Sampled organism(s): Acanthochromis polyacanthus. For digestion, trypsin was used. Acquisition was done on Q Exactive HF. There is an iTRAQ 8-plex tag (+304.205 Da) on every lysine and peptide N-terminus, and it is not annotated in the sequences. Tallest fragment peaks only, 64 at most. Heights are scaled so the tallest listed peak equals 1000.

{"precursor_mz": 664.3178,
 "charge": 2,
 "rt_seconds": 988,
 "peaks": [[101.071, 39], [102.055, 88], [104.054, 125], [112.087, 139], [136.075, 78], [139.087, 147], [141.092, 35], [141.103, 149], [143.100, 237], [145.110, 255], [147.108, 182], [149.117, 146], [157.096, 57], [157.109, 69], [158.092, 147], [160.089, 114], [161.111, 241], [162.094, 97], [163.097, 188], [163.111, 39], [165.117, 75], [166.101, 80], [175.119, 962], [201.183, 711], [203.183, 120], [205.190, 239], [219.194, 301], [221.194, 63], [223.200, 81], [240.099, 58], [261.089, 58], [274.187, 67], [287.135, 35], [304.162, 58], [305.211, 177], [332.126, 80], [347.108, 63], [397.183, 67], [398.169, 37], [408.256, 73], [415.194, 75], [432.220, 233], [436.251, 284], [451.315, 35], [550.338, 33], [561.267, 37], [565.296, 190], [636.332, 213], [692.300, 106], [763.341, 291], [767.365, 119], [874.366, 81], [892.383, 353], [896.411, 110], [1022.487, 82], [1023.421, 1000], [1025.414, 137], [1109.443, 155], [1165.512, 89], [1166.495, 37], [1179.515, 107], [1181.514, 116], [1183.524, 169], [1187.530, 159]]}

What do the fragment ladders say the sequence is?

The 2+ precursor ion, m/z 664.3178, has neutral mass 1326.621 Da.

Series: y; read from: C-terminus; start: water plus a proton (19.018):
y1 175.119: +156.101 = R
y2 304.162: +129.043 = E
y3 432.220: +128.058 = Q
y4 561.267: +129.047 = E
y5 692.300: +131.033 = M
y6 763.341: +71.041 = A
y7 892.383: +129.042 = E
Last y ion to whole peptide (MH+): 435.25 = M with the terminal +304.21

b ions read from the N-terminal end; the starting point is a proton (1.007):
b1 436.251: +435.244 = M with the terminal +304.21
b2 565.296: +129.045 = E
b3 636.332: +71.036 = A
b5 896.411: +260.079 = tentatively E + M, order unknown
End of the b ladder to MH+ - H2O: 413.21 = a stretch of undetermined residues

The peptide assignment is MEAMEQER, for which the calculated mass is 1326.621 Da.

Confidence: very strong, 99%
Labelled peaks: 101.07 immonium Q | 102.06 immonium E | 104.05 immonium M | 112.09 immonium R-NH3 | 157.11 y1-H2O | 158.09 y1-NH3 | 175.12 y1 | 287.14 y2-NH3 | 304.16 y2 | 305.21 intact tag | 332.13 int EAM | 408.26 a1 | 415.19 y3-NH3 | 432.22 y3 | 436.25 b1 | 561.27 y4 | 565.30 b2 | 636.33 b3 | 692.30 y5 | 763.34 y6 | 874.37 y7-H2O | 892.38 y7 | 896.41 b5